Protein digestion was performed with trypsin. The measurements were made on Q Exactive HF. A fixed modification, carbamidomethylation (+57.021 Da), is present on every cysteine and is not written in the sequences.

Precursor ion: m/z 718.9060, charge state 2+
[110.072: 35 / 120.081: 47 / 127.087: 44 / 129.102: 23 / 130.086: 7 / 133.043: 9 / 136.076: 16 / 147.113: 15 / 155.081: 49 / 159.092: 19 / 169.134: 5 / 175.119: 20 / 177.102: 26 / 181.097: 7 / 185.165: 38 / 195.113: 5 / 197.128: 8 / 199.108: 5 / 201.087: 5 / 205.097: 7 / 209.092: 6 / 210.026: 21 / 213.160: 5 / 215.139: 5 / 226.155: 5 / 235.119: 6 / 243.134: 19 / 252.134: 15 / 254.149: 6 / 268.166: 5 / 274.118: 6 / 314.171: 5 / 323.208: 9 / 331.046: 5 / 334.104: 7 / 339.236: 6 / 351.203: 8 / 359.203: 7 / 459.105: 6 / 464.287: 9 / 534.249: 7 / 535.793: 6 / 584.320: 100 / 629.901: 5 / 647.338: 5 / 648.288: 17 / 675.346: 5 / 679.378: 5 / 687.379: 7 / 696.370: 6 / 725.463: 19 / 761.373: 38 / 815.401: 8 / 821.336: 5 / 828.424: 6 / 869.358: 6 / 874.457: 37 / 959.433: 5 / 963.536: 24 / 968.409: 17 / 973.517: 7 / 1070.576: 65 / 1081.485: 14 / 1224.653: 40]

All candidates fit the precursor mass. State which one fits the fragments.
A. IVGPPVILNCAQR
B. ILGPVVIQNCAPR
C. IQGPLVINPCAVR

IVGPPVILNCAQR (A).

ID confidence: very high, 99%
Labelled peaks:
584.32,y10^2
1070.58,y9
1224.65,y11
185.17,a2
761.37,y6
874.46,y7
175.12,y1
648.29,y5
252.13,GPP internal
464.29,b5
133.04,imm C(cam)
351.20,VGPP internal
973.52,y8
534.25,y4
535.79,y9^2
254.15,VGP internal
213.16,b2